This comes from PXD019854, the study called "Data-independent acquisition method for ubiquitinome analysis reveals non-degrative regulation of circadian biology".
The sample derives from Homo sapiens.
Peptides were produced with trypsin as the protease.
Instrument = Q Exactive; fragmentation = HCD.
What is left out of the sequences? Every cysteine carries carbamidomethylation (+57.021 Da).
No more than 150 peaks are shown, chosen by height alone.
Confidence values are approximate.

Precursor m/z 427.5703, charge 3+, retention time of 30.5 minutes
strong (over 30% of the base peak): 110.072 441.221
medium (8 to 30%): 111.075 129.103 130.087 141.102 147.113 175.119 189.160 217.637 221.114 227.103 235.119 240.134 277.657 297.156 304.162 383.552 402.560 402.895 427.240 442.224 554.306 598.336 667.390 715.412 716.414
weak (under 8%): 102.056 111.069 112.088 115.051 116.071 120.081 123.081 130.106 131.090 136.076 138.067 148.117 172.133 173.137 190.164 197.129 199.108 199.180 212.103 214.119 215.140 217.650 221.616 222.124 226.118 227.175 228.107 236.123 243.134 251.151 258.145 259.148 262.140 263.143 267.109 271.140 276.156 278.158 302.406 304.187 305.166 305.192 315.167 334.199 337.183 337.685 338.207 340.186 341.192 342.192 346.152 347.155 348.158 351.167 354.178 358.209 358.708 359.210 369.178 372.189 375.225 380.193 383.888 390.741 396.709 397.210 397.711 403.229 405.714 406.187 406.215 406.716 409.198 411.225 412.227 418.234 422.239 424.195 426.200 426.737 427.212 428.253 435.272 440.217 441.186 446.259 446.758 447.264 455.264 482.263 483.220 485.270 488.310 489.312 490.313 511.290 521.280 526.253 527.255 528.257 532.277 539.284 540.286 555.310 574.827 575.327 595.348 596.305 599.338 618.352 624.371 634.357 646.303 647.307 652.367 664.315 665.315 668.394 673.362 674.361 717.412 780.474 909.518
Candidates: {"EK[GG]ELLIHER": 0.99}
Modifications: a diglycine remnant of ubiquitin on K2; Chemical formula: C55H93N17O18; Mass error: +0.5 ppm; Matched intensity: 37%; Bonds covered: 7 of 8; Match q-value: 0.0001; Organism: Homo sapiens; Observed mass: 1279.689 Da; Residues whose order the peaks leave open: E1-K2
Annotated peaks:
102.056,a1
110.072,Imm-H
111.075,Imm-H isotope
112.088,Imm-R-NH3
175.119,y1
221.114,y3^2
221.616,y3^2 isotope
277.657,y4^2
278.158,y4^2 isotope
304.162,y2
305.166,y2 isotope
334.199,y5^2
354.178,b2-H2O
372.189,b2
380.193,int. IHE
390.741,y6^2
424.195,y3-NH3
441.221,y3
442.224,y3 isotope
446.259,y7-H2O^2
446.758,y7-H2O^2 isotope
447.264,y7-H2O^2 2nd isotope
455.264,y7^2
483.220,b3-H2O
485.270,int. K[GG]EL
554.306,y4
555.310,y4 isotope
596.305,b4-H2O
667.390,y5
668.394,y5 isotope
780.474,y6
909.518,y7